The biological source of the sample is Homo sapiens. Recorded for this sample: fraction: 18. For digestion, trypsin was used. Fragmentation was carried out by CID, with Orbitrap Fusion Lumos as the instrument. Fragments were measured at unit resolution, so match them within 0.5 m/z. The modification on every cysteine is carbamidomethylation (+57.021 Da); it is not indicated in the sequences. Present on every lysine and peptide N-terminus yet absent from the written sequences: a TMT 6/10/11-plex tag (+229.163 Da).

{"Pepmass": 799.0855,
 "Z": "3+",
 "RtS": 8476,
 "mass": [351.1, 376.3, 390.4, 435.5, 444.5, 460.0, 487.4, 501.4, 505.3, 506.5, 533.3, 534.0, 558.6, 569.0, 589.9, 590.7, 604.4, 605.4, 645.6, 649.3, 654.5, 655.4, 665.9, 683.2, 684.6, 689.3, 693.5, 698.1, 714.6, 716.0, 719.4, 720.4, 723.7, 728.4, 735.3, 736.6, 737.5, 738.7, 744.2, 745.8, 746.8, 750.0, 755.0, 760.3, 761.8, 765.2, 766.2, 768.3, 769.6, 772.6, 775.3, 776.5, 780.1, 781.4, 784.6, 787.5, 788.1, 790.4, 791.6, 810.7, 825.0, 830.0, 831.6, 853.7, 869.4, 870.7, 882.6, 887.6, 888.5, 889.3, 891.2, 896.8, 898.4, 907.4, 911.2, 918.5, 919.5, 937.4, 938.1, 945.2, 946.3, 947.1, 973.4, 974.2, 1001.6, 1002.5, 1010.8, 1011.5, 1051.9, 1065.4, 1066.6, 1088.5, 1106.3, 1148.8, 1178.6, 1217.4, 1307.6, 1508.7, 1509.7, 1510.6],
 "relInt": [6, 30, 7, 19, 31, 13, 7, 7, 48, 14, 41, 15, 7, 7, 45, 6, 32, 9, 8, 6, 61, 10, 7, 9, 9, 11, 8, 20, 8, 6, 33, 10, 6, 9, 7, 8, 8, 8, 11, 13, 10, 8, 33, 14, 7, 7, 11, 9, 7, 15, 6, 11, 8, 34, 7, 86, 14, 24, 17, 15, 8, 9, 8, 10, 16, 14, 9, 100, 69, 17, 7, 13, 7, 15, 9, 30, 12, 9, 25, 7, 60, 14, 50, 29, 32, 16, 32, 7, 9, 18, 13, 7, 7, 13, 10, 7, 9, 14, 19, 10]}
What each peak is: 376.3: y1; 444.5: y5++; 501.4: y6++; 505.3: y2; 533.3: b8++; 589.9: b9++; 604.4: y3; 605.4: y3 M+1; 645.6: b10-H2O++; 654.5: b10++; 665.9: y9++; 698.1: b11++; 719.4: b5; 720.4: b5 M+1; 755.0: b12++; 790.4: b6 or y4; 830.0: y12-H2O++; 887.6: y5; 918.5: b7; 919.5: b7 M+1; 946.3: b15++; 1001.6: y6; 1002.5: y6 M+1; 1010.8: b16++; 1088.5: y7; 1178.6: b9; 1307.6: b10; 1508.7: b12
Top hit: N(+0.98)GM(+15.99)AVAQFLESNPWVEK
Estimated confidence: 95%
Modified residues: deamidation on N1 and oxidation on M3
Formula: C102[13C]8H169N23[15N]2O32S
Mass error: +2.1 ppm
Matched intensity: 44%
Backbone bonds with an ion: 10 of 16
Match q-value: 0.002
Protein's organism: Homo sapiens